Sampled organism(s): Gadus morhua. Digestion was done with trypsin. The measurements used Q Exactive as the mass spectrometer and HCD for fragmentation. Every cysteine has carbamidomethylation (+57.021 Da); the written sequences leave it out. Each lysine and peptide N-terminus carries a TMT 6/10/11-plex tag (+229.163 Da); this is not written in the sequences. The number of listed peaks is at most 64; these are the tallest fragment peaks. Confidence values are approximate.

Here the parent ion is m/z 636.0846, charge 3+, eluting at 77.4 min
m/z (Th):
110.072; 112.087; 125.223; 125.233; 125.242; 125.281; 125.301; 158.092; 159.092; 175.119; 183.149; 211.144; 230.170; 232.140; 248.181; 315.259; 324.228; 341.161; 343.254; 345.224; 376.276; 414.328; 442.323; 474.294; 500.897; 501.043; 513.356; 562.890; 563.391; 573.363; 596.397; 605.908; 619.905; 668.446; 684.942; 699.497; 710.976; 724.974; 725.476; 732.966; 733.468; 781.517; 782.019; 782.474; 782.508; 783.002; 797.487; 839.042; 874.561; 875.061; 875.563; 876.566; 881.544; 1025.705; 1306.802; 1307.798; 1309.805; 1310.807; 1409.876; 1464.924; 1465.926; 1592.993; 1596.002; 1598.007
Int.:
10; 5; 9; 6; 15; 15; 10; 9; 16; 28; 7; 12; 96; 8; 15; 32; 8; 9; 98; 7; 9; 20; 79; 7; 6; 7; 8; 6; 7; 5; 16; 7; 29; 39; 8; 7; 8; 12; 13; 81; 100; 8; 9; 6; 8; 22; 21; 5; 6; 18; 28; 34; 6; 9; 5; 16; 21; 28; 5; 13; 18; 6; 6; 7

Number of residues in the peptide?
The peptide has 13 residues.

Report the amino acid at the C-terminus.
Arginine, written R.

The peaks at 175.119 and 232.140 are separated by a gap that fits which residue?
Taking the difference yields 57.021, in agreement with glycine (G), residue mass 57.021.

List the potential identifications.
LVPGWVKPIIIGR - 0.99

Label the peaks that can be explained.
733.468 = y11 2+ iso1, 343.254 = b1, 230.170 = whole tag, 732.966 = y11 2+, 442.323 = b2, 668.446 = y6, 315.259 = a1, 619.905 = b7 2+, 175.119 = y1, 797.487 = int(PGWVK), 414.328 = a2, 1465.926 = y11 iso1, 159.092 = W immonium, 596.397 = b4, 725.476 = b9 2+ iso1, 1464.924 = y11, 724.974 = b9 2+, 211.144 = int(PI), 158.092 = y1-NH3, 1025.705 = y7, 341.161 = int(PGW), 782.019 = b10 2+ iso1, 781.517 = b10 2+, 232.140 = y2, 513.356 = y7 2+, 324.228 = int(PII), 345.224 = y3, 183.149 = int(PI-CO), 563.391 = y8 2+ iso1, 782.474 = b5, 881.544 = b6, 562.890 = y8 2+, 112.087 = R-NH3 immonium

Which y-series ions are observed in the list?
y1, y2, y3, y6, y7, y8 and y11.

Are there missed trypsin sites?
Missed cleavages: none.